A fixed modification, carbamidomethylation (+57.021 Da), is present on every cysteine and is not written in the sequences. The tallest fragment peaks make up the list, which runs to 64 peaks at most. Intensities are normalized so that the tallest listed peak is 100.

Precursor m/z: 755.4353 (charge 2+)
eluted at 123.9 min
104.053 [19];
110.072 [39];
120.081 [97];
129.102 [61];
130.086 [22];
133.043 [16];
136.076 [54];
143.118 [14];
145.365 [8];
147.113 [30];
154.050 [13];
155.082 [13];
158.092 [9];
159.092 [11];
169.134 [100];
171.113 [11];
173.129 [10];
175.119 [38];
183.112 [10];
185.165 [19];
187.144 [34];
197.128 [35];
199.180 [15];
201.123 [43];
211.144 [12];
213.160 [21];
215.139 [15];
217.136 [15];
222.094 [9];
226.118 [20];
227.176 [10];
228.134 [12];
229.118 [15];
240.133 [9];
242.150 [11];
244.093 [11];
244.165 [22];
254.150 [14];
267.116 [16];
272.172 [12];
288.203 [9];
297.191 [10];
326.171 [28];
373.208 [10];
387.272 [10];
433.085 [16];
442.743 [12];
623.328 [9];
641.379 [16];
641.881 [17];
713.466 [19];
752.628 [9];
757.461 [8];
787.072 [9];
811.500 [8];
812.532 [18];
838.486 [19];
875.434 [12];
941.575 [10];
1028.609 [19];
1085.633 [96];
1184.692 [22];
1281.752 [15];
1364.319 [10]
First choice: DLPVGSEVNVLVLR
How sure: secure
Next best: n/a
PTMs: none | Theoretical neutral mass: 1508.8562 Da | Mass error: -0.1 ppm | Share of listed intensity explained: 29% | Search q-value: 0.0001 | Residues the ladder does not order: D1-L2, N9-L11
Peak labels:
104.053 [19] (unassigned);
110.072 [39] (unassigned);
120.081 [97] (unassigned);
129.102 [61] (unassigned);
130.086 [22] (unassigned);
133.043 [16] (unassigned);
136.076 [54] (unassigned);
143.118 [14] (unassigned);
145.365 [8] (unassigned);
147.113 [30] (unassigned);
154.050 [13] (unassigned);
155.082 [13] (unassigned);
158.092 [9] (y1-NH3);
159.092 [11] (unassigned);
169.134 [100] (unassigned);
171.113 [11] (unassigned);
173.129 [10] (unassigned);
175.119 [38] (y1);
183.112 [10] (unassigned);
185.165 [19] (unassigned);
187.144 [34] (unassigned);
197.128 [35] (unassigned);
199.180 [15] (unassigned);
201.123 [43] (a2);
211.144 [12] (unassigned);
213.160 [21] (unassigned);
215.139 [15] (unassigned);
217.136 [15] (unassigned);
222.094 [9] (unassigned);
226.118 [20] (unassigned);
227.176 [10] (unassigned);
228.134 [12] (unassigned);
229.118 [15] (b2);
240.133 [9] (unassigned);
242.150 [11] (unassigned);
244.093 [11] (unassigned);
244.165 [22] (unassigned);
254.150 [14] (internal PVG);
267.116 [16] (unassigned);
272.172 [12] (unassigned);
288.203 [9] (y2);
297.191 [10] (unassigned);
326.171 [28] (b3);
373.208 [10] (unassigned);
387.272 [10] (y3);
433.085 [16] (unassigned);
442.743 [12] (unassigned);
623.328 [9] (unassigned);
641.379 [16] (y12 2+);
641.881 [17] (y12 2+ isotope);
713.466 [19] (y6);
752.628 [9] (unassigned);
757.461 [8] (unassigned);
787.072 [9] (unassigned);
811.500 [8] (unassigned);
812.532 [18] (y7);
838.486 [19] (unassigned);
875.434 [12] (unassigned);
941.575 [10] (y8);
1028.609 [19] (y9);
1085.633 [96] (y10);
1184.692 [22] (y11);
1281.752 [15] (y12);
1364.319 [10] (unassigned)

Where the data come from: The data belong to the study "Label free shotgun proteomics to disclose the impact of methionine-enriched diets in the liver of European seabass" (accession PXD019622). The sample was prepared from Dicentrarchus labrax. Sample details: material: liver; time: 85 days of feeding. Cleaved with trypsin. Instrument of acquisition: Q Exactive.